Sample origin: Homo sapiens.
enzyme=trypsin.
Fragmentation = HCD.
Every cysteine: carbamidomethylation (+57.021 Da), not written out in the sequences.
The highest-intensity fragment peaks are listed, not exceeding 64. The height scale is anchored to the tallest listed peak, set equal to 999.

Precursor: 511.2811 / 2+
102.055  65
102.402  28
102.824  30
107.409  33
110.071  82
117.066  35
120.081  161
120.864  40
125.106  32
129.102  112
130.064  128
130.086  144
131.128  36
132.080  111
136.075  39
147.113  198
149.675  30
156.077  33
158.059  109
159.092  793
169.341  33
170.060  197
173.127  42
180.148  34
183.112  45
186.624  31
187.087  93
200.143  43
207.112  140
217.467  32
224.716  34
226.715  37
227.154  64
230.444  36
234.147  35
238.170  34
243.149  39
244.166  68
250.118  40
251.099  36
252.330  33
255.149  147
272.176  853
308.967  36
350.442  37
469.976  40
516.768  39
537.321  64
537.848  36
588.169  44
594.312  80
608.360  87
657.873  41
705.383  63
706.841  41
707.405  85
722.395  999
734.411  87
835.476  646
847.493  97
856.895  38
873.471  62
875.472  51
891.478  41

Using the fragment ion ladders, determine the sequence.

The precursor is at m/z 511.2811, its charge is 2+, and its neutral mass is 1020.548 Da.

y ladder from the C-terminus, baseline water + proton = 19.018:
y1 147.113: +128.095 = K
y2 234.147: +87.034 = S
y4 537.321: +303.174 = perhaps F + R (order unknown)
y5 608.360: +71.039 = A
y6 722.395: +114.035 = N
y7 835.476: +113.081 = L/I
Step from the final y ion to the whole peptide (MH+): 186.08 = W

These steps get as far as WLNA{303.174}SK, leaving the gaps open. L stands for leucine or isoleucine, which have the same mass.

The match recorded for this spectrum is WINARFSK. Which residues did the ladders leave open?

Gap 303.174 -> RF (303.170)
Total: 1020.550 Da calculated, 1020.548 Da from the precursor.

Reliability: 99%
Assignments:
ion	m/z
y1+ +K	147.113
y2+ +S	234.147
y4+ +RF	537.321
y5+ +A	608.360
y6+ +N	722.395
y7+ +I	835.476
b7+	875.472
y1-H2O+	129.102
y1-NH3+	130.086
y6-NH3+	705.383
a2+	272.176
F immonium	120.081
W immonium	159.092